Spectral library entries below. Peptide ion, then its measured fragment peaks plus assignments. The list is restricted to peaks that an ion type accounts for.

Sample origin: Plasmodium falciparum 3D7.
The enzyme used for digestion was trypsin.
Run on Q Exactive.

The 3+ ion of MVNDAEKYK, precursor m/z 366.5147
129.1026 93 y(1)-H2O+
130.0867 19 y(1)-NH3+
136.0759 45 Imm-Y
147.1129 29 y(1)+
203.1214 100 a(2)+
230.0778 23 int(ND)
231.1162 14 b(2)+
240.1345 26 int(EK-H2O)
258.1438 10 int(EK)
292.1640 22 y(2)-H2O+
310.1764 71 y(2)+
319.6796 10 y(5)++
329.1454 13 int(VND)
377.1934 10 y(6)++
425.7003 38 y(7)-NH3++
434.2142 58 y(7)++
438.2694 32 y(3)+
475.2355 11 y(8)-NH3++
483.7495 58 y(8)++
492.2487 10 int(AEKY)
549.3084 33 y(4)-H2O+
567.3143 51 y(4)+
638.3521 72 y(5)+
753.3806 99 y(6)+
850.3970 21 y(7)-NH3+
867.4283 73 y(7)+
Assignment confidence: firm

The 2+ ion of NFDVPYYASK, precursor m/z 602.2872
129.1025 4 y(1)-H2O+
130.0862 3 y(1)-NH3+
136.0758 4 Imm-Y
147.1125 5 y(1)+
233.1286 8 int(PY-CO)
234.1241 55 a(2)+
245.0921 15 b(2)-NH3+
261.1233 11 int(PY)
263.1018 3 int(FD)
305.1819 10 y(3)+
359.1348 4 b(3)-H2O+
360.1184 6 b(3)-NH3+
377.1458 28 b(3)+
424.1861 16 int(PYY)
468.2440 18 y(4)+
495.2258 12 int(PYYA)
582.2538 3 int(PYYAS)
631.3103 6 y(5)+
728.3596 100 y(6)+
827.4260 13 y(7)+
942.4503 34 y(8)+
Assignment confidence: firm